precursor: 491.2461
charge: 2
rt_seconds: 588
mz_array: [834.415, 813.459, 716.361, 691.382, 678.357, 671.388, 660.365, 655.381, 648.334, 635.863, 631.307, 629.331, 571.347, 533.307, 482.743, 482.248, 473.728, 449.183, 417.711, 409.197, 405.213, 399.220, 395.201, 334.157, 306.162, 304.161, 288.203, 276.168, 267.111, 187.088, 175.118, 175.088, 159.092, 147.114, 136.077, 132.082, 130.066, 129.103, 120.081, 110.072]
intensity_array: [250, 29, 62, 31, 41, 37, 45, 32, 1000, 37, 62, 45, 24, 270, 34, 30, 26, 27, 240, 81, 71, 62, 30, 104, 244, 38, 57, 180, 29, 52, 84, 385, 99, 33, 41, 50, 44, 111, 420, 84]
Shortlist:
1. FWDKETR: confident
Modifications: none; Monoisotopic mass: 980.4716 Da; Precursor mass error: +6.2 ppm; Matched intensity: 68%; Bond coverage: 6 of 6; From protein: Phosphoribosylaminoimidazole-succinocarboxamide synthase (purC, A0A8S0W7N9)
Ion assignments: y1 175.118, y2 276.168, y3 405.213, y4 533.307, y5 648.334, y6 834.415, y6++ 417.711, b2 334.157, b3 449.183, y5-NH3 631.307, y6-NH3++ 409.197, a2 306.162, imm F 120.081, imm W 159.092

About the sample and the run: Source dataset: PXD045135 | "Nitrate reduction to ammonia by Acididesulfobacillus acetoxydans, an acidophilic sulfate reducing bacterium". The sample was sourced from Acididesulfobacillus acetoxydans. The sample: strain: DSM 29876; material: cells; medium: anoxic basal medium with glycerol and yeast extract; time: mid-exponential phase; treatment: nitrate as electron acceptor (20 mM nitrate). Enzyme: trypsin. MS instrument: Orbitrap Exploris 480 | fragmentation: HCD.